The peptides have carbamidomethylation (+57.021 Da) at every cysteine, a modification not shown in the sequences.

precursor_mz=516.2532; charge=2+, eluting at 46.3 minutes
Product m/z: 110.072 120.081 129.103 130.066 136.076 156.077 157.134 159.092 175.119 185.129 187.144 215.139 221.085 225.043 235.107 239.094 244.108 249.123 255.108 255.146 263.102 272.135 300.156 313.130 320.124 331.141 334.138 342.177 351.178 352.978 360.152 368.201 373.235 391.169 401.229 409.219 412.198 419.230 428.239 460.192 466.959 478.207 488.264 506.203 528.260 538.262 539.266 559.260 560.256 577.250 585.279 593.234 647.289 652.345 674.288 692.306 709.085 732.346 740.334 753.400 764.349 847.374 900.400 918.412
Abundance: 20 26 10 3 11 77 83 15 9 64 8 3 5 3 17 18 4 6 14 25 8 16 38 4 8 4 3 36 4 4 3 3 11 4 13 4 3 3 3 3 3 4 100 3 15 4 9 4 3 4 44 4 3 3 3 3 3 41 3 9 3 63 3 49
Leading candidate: IADFGWSVH
Assignment confidence: 99%
Calculated mass: 1030.4872 Da
Precursor mass error: +4.5 ppm
Order not shown by the fragments: none
Assigned peaks: 156.077 = y1 | 255.146 = y2 | 342.177 = y3 | 528.260 = y4 | 585.279 = y5 | 732.346 = y6 | 847.374 = y7 | 918.412 = y8 | 185.129 = b2 | 300.156 = b3 | 900.400 = y8-18 | 157.134 = a2 | 235.107 = int. DF-28 | 244.108 = int. GW | 263.102 = int. DF | 313.130 = int. GWS-18 | 320.124 = int. DFG | 331.141 = int. GWS | 334.138 = int. ADF | 478.207 = int. FGWS | 506.203 = int. DFGW | 110.072 = imm(H) | 120.081 = imm(F) | 159.092 = imm(W)

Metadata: Sample origin: Homo sapiens. Fragmentation | HCD.